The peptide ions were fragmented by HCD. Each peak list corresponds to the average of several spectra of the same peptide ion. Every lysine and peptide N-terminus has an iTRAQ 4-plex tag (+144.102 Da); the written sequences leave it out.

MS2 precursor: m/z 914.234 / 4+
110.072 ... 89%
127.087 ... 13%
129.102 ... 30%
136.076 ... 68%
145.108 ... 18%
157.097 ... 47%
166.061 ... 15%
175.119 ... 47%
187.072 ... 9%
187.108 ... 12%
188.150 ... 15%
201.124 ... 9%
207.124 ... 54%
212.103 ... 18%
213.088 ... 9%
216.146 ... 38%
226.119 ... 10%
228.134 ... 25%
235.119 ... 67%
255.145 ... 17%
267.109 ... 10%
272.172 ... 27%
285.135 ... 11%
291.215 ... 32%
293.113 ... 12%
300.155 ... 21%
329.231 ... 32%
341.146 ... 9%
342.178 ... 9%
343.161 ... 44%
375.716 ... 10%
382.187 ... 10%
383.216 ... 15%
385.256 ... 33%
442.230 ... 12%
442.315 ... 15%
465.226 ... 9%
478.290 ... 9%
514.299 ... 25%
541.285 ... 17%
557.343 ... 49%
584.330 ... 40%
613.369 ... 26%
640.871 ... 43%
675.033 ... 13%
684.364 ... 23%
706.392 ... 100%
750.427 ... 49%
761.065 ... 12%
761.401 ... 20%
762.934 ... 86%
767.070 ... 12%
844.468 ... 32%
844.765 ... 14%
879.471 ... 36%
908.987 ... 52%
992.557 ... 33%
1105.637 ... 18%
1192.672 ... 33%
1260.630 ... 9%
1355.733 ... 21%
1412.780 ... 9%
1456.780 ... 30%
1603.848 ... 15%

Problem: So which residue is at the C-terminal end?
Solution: Residue: arginine (R).

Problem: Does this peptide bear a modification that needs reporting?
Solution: None to report.

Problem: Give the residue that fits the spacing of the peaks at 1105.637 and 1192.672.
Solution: The match is serine (S): gap 87.035, residue mass 87.032.

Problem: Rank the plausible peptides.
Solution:
1) AILDIERPDLMIYEPHFTYSLLEHVELPR - 0.99

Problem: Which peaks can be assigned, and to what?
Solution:
175.119,y1
272.172,y2
385.256,y3
514.299,y4
613.369,y5
750.427,y6
375.716,y6(2+)
879.471,y7
992.557,y8
1105.637,y9
1192.672,y10
1355.733,y11
1456.780,y12
1603.848,y13
216.146,b1
329.231,b2
442.315,b3
557.343,b4
478.290,b7(2+)
584.330,b9(2+)
640.871,b10(2+)
706.392,b11(2+)
762.934,b12(2+)
844.468,b13(2+)
908.987,b14(2+)
684.364,b16(3+)
767.070,b18(3+)
255.145,y2-NH3
188.150,a1
201.124,internal SL
207.124,internal PH-CO
213.088,internal PD
235.119,internal PH
267.109,internal EH
285.135,internal HF
293.113,internal YE
382.187,internal PHF
110.072,H immonium
136.076,Y immonium
145.108,cleaved tag